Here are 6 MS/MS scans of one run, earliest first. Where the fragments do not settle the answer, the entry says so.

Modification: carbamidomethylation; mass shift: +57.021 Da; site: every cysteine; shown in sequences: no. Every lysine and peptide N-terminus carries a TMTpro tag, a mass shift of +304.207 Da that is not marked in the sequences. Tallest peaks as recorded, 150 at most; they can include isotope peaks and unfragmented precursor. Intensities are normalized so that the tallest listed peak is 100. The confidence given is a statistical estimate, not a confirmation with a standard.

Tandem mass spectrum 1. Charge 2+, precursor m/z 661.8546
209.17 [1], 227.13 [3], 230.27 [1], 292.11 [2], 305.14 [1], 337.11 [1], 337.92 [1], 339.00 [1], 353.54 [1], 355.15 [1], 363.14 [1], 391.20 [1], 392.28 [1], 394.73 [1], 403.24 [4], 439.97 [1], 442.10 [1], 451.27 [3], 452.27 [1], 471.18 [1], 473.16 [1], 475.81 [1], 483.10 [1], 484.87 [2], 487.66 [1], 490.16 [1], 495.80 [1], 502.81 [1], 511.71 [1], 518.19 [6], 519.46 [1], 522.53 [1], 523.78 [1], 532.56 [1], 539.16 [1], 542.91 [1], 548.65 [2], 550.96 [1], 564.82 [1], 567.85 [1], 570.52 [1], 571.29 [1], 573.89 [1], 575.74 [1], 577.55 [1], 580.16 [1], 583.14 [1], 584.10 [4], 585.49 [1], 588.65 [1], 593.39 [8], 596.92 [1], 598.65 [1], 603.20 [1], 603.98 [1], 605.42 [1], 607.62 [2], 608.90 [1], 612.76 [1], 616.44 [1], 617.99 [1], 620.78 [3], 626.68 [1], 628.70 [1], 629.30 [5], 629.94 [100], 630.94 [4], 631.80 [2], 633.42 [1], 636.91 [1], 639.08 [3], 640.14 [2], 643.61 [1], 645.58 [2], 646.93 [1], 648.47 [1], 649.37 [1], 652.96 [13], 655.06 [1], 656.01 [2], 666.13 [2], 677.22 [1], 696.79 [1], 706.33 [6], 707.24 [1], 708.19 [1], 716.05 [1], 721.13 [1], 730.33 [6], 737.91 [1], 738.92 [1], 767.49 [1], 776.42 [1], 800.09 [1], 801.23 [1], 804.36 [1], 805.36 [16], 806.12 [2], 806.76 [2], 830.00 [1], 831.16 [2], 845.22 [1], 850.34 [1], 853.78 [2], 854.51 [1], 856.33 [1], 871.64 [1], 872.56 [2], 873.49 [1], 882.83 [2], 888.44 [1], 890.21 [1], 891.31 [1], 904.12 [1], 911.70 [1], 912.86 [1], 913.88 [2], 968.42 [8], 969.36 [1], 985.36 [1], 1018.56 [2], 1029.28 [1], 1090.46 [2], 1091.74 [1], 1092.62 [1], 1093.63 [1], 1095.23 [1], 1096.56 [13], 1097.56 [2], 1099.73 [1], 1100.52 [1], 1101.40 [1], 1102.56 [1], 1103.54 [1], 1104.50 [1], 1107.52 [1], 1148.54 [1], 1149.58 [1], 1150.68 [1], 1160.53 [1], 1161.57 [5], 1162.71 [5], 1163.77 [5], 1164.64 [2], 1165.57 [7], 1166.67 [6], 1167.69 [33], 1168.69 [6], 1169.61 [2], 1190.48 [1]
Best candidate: STNVVYQAH
Confidence in the match: 99%
Marked peaks:
- 1167.69: b8
- 805.36: b5
- 1096.56: b7
- 652.96: parent-H2O++
- 968.42: b6
- 1168.69: b8 13C
- 518.19: y4
- 706.33: b4
- 227.13: y2
- 1097.56: b7 13C
- 707.24: b4 13C
- 969.36: b6 13C

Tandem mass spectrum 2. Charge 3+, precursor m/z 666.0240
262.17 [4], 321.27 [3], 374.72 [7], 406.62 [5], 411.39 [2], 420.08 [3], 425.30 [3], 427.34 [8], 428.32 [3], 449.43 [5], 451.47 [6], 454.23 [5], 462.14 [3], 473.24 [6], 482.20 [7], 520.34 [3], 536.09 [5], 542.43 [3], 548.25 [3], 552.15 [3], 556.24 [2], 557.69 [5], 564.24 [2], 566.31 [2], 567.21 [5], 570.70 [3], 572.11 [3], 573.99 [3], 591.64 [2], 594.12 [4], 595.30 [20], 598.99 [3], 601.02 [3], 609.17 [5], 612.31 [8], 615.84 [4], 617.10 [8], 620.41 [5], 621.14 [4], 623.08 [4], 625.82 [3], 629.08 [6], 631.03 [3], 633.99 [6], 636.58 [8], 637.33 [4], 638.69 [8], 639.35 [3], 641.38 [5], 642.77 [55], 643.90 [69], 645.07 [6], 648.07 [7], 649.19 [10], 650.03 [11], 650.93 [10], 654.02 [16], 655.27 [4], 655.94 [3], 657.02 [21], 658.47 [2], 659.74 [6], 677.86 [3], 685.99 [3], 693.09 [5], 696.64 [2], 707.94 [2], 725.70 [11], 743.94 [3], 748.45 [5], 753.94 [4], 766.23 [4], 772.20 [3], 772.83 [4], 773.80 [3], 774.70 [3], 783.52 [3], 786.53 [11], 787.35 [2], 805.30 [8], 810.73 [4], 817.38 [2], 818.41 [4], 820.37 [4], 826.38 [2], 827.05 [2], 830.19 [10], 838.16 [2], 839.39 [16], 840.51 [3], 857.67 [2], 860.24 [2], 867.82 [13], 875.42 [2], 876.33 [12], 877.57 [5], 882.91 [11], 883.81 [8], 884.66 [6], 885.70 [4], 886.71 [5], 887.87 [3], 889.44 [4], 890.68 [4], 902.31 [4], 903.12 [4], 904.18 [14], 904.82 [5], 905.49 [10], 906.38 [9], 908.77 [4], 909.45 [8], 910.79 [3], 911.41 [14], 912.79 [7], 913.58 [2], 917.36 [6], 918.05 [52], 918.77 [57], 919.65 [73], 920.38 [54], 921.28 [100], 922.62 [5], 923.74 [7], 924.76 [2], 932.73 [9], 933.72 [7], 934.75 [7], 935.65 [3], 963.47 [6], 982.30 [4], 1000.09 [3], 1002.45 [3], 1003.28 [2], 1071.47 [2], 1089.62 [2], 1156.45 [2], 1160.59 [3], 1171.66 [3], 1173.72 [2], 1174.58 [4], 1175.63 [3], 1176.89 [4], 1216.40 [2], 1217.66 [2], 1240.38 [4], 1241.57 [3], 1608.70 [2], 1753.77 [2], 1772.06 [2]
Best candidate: GSYLGGYSAGR[+28.0313]GIYSR
Confidence in the match: 40%
Marked peaks:
- 595.30: y5
- 839.39: b6
- 911.41: b15++
- 867.82: b14++
- 786.53: b13++
- 636.58: y12++
- 612.31: b3
- 262.17: y2
- 840.51: b6 13C
- 1160.59: b9
- 1002.45: b7
- 425.30: y3
- 1089.62: b8
- 1217.66: b10

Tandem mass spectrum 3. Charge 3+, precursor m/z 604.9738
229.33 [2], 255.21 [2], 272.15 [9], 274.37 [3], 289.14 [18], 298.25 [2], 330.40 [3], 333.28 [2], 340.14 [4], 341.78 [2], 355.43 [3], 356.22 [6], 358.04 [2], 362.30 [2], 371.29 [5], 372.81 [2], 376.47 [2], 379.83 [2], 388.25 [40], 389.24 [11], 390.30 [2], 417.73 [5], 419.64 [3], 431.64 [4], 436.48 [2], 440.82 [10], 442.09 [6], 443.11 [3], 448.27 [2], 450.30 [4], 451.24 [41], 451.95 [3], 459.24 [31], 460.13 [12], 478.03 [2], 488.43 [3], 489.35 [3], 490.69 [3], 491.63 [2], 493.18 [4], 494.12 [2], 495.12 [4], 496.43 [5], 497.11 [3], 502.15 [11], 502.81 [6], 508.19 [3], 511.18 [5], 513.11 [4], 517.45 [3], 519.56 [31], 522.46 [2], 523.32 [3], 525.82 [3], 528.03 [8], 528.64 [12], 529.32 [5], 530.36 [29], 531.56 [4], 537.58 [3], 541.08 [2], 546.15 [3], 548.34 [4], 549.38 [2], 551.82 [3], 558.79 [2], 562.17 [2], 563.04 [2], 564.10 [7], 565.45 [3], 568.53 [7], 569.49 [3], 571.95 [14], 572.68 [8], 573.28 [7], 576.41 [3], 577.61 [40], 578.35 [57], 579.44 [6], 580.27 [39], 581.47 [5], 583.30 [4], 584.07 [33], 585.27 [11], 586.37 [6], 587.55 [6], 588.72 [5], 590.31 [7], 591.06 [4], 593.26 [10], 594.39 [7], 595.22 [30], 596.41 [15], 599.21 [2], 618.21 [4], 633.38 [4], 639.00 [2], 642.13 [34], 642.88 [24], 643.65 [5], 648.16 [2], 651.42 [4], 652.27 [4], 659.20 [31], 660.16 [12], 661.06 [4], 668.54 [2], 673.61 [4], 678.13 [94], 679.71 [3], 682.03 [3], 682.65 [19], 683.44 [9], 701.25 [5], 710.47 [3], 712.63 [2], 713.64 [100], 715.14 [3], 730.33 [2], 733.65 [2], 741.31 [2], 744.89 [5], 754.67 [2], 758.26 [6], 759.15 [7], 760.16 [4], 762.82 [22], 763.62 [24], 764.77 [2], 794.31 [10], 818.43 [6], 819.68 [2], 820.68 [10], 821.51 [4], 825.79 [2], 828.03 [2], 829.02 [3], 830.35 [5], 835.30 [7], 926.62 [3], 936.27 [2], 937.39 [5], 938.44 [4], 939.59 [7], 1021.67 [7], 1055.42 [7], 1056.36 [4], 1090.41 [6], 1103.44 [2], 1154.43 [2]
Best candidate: QNYS[+27.9949]TEVEAAVNR
Confidence in the match: 50%
Other possibilities: QNYST[+27.9949]EVEAAVNR (confidence 35%)
Marked peaks for the leading candidate:
- 713.64: b10++
- 678.13: b9++
- 388.25: y3
- 577.61: b7++
- 642.13: b8++
- 459.24: y4
- 659.20: y6
- 530.36: y5
- 762.82: b11++
- 289.14: y2
- 460.13: y4 13C
- 660.16: y6 13C
- 528.64: b6++
- 389.24: y3 13C
- 272.15: y2-NH3
- 1055.42: b6
- 529.32: b2-H2O
- 1056.36: b6 13C
- 1103.44: y10

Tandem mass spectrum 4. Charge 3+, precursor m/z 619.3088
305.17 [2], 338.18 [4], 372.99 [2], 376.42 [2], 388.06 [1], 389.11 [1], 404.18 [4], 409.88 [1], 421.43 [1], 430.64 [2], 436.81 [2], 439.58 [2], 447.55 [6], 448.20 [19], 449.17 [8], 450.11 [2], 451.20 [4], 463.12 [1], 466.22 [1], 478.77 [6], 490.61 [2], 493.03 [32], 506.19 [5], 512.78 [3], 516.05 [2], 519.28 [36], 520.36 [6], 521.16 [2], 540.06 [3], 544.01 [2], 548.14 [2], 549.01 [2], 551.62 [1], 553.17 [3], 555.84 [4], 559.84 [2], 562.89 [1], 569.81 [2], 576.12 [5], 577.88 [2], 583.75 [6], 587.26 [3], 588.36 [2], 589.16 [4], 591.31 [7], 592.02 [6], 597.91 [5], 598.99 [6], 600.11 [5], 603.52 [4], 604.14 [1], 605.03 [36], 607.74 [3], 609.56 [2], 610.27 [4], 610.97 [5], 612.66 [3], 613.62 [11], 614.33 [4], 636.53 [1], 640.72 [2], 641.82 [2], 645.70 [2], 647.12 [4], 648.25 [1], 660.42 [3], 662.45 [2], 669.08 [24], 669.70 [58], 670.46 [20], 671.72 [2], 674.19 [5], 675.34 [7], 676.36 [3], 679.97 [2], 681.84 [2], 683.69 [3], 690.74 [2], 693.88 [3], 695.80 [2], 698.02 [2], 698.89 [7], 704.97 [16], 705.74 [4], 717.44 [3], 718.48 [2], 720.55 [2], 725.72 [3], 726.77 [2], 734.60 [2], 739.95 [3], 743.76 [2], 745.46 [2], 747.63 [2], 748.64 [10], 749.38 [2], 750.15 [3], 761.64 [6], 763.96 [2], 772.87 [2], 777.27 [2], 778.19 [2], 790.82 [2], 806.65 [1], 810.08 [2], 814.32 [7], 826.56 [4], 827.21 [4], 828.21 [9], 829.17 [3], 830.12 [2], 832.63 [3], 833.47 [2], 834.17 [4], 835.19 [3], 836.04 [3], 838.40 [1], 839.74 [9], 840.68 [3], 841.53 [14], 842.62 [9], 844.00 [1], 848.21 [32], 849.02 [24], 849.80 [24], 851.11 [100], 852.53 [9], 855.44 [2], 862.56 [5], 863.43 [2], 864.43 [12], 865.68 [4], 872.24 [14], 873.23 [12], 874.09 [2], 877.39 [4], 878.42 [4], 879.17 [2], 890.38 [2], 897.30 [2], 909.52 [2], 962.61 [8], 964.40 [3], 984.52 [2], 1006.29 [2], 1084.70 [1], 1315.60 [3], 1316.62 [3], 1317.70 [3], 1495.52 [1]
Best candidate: VDGVSAEPTPESWR with a sodium ion in place of a proton (+21.982 Da) (unlocalised)
Confidence in the match: 40%
Marked peaks:
- 669.70: y12++
- 519.28: b2
- 493.03: b7++
- 448.20: y3
- 704.97: b11++
- 872.24: y7
- 841.53: b13++
- 613.62: parent-H2O+++
- 748.64: b12++
- 449.17: y3 13C
- 675.34: b4
- 520.36: b2 13C
- 674.19: y5
- 404.18: b1
- 676.36: b4 13C

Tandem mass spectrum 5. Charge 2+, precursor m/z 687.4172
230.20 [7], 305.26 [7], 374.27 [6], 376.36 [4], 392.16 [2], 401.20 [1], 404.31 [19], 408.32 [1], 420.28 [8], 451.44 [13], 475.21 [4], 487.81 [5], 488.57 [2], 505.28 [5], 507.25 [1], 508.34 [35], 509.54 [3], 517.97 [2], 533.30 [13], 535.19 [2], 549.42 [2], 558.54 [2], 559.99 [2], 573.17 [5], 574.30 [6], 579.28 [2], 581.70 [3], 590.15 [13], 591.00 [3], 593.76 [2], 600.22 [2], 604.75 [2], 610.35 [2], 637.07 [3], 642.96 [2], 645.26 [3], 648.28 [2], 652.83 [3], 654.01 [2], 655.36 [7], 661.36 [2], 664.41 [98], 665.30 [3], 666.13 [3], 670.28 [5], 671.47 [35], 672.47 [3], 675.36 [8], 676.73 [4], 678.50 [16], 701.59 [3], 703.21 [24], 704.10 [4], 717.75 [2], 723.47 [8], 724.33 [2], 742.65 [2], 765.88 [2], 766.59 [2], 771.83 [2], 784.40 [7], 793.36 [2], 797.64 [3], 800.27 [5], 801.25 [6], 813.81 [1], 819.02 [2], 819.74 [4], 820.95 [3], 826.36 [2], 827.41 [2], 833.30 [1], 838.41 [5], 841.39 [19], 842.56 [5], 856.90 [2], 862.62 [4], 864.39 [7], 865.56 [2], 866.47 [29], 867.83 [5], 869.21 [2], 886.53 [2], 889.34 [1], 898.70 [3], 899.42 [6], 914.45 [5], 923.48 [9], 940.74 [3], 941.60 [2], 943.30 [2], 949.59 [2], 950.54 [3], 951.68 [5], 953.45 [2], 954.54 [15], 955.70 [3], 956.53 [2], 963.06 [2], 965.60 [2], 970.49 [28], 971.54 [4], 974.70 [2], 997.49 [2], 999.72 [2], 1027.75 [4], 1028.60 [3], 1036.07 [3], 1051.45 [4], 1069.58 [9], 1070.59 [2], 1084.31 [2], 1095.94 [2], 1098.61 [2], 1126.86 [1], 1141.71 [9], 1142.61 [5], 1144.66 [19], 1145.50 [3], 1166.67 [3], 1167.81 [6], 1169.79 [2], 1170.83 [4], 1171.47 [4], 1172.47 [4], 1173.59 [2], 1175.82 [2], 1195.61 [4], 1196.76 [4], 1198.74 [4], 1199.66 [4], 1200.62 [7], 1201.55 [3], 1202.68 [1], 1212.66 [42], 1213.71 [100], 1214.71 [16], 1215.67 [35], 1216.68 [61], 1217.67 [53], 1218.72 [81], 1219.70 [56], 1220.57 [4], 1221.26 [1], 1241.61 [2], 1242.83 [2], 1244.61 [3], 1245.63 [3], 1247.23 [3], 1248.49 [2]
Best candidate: S[+27.9949]LGLYGK
Confidence in the match: 90%
Marked peaks:
- 508.34: y2
- 671.47: y3
- 866.47: b5
- 703.21: b4
- 841.39: y5
- 678.50: parent-H2O++
- 954.54: y6
- 590.15: b3
- 533.30: b2
- 451.44: y1
- 923.48: b6
- 420.28: b1
- 675.36: a4
- 784.40: y4
- 505.28: a2
- 842.56: y5 13C
- 704.10: b4 13C
- 591.00: b3 13C
- 955.70: y6 13C
- 672.47: y3 13C
- 392.16: a1

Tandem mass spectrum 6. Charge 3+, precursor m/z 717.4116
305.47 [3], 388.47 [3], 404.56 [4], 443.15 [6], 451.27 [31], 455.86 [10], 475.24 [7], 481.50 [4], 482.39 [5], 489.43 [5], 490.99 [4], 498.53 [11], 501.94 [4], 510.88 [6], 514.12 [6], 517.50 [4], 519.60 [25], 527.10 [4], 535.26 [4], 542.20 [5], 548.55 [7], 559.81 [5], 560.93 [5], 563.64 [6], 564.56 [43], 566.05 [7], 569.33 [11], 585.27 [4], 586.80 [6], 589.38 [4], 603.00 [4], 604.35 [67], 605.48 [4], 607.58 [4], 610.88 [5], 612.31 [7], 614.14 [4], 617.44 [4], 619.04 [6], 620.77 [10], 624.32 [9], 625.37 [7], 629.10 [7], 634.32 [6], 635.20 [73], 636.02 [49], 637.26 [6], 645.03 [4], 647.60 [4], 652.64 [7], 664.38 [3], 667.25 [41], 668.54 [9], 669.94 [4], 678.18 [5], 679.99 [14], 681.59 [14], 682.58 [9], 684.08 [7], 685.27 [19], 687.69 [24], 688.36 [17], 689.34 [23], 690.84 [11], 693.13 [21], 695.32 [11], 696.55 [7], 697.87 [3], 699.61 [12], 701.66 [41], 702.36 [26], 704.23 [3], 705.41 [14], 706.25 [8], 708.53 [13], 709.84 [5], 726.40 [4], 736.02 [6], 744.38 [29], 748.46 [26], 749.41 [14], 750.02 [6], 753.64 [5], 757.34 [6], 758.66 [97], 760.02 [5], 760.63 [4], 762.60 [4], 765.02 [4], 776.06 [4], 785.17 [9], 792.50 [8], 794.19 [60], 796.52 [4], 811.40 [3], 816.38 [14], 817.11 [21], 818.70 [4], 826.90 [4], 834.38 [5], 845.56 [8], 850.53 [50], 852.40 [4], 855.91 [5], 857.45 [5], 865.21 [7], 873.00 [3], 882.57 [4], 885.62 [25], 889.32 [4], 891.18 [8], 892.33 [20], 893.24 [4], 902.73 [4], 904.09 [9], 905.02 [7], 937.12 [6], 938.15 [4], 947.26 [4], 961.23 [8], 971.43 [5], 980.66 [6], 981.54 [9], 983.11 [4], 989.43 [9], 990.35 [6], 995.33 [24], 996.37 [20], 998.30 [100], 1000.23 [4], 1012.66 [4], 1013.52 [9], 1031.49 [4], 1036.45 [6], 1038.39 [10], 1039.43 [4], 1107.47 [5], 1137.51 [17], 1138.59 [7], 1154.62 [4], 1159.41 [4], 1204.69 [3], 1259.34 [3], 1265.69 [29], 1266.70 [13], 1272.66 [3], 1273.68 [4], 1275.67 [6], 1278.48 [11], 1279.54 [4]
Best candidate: VDYNGGAGVQHIALK
Confidence in the match: 99%
Marked peaks:
- 758.66: b12++
- 635.20: y3
- 794.19: b13++
- 850.53: b14++
- 564.56: y2
- 701.66: b11++
- 451.27: y1
- 1265.69: b10
- 748.46: y4
- 885.62: y5
- 693.13: b11-H2O++
- 1137.51: b9
- 749.41: y4 13C
- 816.38: y13++
- 1266.70: b10 13C
- 569.33: b9++
- 1038.39: b8
- 981.54: b7
- 785.17: b13-H2O++
- 1013.52: y6
- 624.32: b10-H2O++
- 1138.59: b9 13C
- 796.52: b4
- 1039.43: b8 13C

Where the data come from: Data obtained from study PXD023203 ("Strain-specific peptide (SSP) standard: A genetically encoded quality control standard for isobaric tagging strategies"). Biological source: Mus musculus. Sample details: material: liver; mixed channels: liver from 8 mouse strains (129S1/SvImJ, A/J, C57BL/6J, CAST/EiJ, NOD/ShiLtJ, NZO/HlLtJ, PWK/PhJ, WSB/EiJ). Protease: trypsin. Tandem mass spectra were obtained on Orbitrap Eclipse by means of CID fragmentation. MS2 resolution: low (0.5 m/z tolerance).